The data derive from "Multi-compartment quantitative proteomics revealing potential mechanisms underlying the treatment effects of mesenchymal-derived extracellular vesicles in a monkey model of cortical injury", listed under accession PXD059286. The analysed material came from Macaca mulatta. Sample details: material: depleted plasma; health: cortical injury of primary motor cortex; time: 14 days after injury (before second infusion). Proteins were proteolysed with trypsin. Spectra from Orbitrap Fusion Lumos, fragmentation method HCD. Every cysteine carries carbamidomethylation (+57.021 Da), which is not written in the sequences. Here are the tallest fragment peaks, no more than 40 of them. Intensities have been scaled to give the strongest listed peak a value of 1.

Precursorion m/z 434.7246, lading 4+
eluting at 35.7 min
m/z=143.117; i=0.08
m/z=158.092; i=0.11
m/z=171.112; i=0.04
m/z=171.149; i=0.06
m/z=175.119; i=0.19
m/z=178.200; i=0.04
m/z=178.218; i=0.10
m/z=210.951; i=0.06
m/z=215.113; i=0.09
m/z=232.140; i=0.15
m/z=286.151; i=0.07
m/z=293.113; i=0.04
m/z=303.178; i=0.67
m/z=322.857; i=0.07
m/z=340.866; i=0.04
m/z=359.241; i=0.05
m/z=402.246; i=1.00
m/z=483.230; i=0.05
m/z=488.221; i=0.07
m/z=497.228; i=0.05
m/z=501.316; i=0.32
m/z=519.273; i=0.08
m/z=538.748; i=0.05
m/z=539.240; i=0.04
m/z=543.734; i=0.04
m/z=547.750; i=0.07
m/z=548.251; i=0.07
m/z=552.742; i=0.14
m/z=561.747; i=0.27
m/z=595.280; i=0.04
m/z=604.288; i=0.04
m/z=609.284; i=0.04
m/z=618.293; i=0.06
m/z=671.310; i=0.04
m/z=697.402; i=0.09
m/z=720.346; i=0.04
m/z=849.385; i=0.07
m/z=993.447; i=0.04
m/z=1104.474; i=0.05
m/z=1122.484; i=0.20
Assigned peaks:
m/z 143.117: int VA-CO
m/z 158.092: y(1)-NH3
m/z 171.112: int VA
m/z 175.119: y(1)
m/z 215.113: y(2)-NH3
m/z 232.140: y(2)
m/z 286.151: y(3)-NH3
m/z 293.113: int YE
m/z 303.178: y(3)
m/z 402.246: y(4)
m/z 488.221: b(8)-H2O++
m/z 497.228: b(8)++
m/z 501.316: y(5)
m/z 552.742: b(9)-H2O++
m/z 561.747: b(9)++
m/z 609.284: b(10)-H2O++
m/z 618.293: b(10)++
m/z 720.346: b(5)
m/z 849.385: b(6)
m/z 993.447: b(8)
m/z 1104.474: b(9)-H2O
m/z 1122.484: b(9)
Best match: HKQYYEGSEIVVAGR
Certainty: 0.99
Alternatives: none in contention
Modifications: none
Theoretical neutral mass: 1734.8689 Da
Matched intensity: 79%
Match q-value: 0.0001